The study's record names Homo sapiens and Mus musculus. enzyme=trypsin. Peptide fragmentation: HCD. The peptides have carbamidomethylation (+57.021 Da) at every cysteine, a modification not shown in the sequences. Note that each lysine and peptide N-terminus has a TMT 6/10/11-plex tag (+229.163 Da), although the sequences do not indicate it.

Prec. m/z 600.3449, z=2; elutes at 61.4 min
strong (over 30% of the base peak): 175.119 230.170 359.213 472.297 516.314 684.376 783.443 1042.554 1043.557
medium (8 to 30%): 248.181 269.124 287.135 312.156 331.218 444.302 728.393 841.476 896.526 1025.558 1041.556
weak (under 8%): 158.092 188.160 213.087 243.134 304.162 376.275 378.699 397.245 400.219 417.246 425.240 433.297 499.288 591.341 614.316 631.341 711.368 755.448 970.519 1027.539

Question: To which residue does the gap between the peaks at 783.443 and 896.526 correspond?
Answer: The gap comes to 113.083. The residue that fits is leucine or isoleucine (L/I), residue mass 113.084.

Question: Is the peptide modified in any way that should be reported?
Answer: No, none.

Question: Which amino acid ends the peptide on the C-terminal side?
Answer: The residue is arginine (R).

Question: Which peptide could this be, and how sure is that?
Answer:
1) ELPDVLER (confidence 99%)

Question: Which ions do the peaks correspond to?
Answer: [(684.376, "b4"), (516.314, "y4"), (175.119, "y1"), (359.213, "b1"), (472.297, "b2"), (783.443, "b5"), (230.170, "tag ion"), (728.393, "y6"), (841.476, "y7"), (331.218, "a1"), (896.526, "b6"), (444.302, "a2"), (287.135, "y2-NH3"), (312.156, "PDV internal"), (400.219, "y3-NH3"), (213.087, "PD internal"), (158.092, "y1-NH3"), (243.134, "LE internal"), (425.240, "LPDV internal"), (304.162, "y2"), (591.341, "prec-H2O++"), (755.448, "a5"), (711.368, "y6-NH3"), (417.246, "y3"), (631.341, "y5"), (499.288, "y4-NH3"), (614.316, "y5-NH3")]

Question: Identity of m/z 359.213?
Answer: Assignment for m/z 359.213: b1, i.e. the first residue (E), charge 1+.

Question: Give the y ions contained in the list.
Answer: y1, y2, y3, y4, y5, y6 and y7.

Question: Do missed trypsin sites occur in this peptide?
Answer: Count: 0.

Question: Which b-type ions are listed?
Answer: b1, b2, b4, b5 and b6.